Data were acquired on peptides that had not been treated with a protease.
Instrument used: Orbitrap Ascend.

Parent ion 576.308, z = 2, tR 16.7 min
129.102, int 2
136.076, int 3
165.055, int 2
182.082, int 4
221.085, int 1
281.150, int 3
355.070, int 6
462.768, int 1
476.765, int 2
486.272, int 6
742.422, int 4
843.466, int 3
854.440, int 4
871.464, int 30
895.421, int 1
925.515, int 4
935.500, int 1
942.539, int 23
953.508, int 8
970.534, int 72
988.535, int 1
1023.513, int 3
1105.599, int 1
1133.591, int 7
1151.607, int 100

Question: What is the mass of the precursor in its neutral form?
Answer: 1150.601 Da [(m/z − 1.00728) × 2].

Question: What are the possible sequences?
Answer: KKREAEEVY, firm, 99%

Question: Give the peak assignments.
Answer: y1 +Y = 182.082; y2 +V = 281.150; y7 = 895.421; y8 +K = 1023.513; b6 = 742.422; b7 +E = 871.464; b8 +V = 970.534; b7-NH3 = 854.440; b8-NH3 = 953.508; b8-H2O 2+ = 476.765; a7 = 843.466; a8 = 942.539; precursor = 1151.607; immonium Y = 136.076

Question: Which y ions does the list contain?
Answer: y1, y2, y7 and y8.

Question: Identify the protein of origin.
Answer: Putative RNA-binding protein Luc7-like 2 (LUC7L2, Q9Y383), residues 165 to 173.